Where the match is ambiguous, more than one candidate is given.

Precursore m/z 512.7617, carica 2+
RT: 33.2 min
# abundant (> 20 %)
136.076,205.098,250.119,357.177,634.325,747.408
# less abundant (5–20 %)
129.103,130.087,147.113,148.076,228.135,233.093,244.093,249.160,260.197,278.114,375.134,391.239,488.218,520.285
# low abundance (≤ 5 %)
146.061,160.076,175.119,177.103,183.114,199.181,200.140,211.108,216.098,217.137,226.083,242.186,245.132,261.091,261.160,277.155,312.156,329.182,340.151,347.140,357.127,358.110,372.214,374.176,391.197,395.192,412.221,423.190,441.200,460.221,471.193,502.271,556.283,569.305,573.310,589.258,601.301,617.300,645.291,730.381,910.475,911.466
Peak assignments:
y(1)-H2O	129.103
y(1)-NH3	130.087
immonium Y	136.076
y(1)	147.113
int. IN-CO	200.140
int. NE-CO	216.098
int. ML-CO	217.137
int. NE-H2O	226.083
int. IN	228.135
y(2)-H2O	242.186
int. NE	244.093
int. ML	245.132
int. YI-CO	249.160
a(2)	250.119
y(2)	260.197
int. EM	261.091
int. YI	277.155
b(2)	278.114
int. INE	357.177
int. EML	374.176
int. NEM	375.134
b(3)	391.197
y(3)	391.239
b(4)-NH3	488.218
y(4)-H2O	502.271
y(4)	520.285
y(5)-NH3	617.300
y(5)	634.325
y(6)-NH3	730.381
y(6)	747.408
y(7)	910.475
Shortlist: {"[+57.0215]-GYINEMLK": "85%"}
Formula: C45H73N11O14S | Monoisotopic mass: 1023.5059 Da | Precursor error: +2.9 ppm | Explained intensity: 79% | Protein match: Lactase-like protein (LCTL, Q6UWM7) | Taxon: Homo sapiens | Measured neutral mass: 1023.509 Da | Order not fixed by the main ion series: none

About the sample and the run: Sample species: Homo sapiens. Conditions of this sample: material: lens fiber cells; extract: urea-insoluble fraction. Cleavage enzyme: trypsin. The peptide ions were fragmented by HCD; the mass spectrometer was Q Exactive.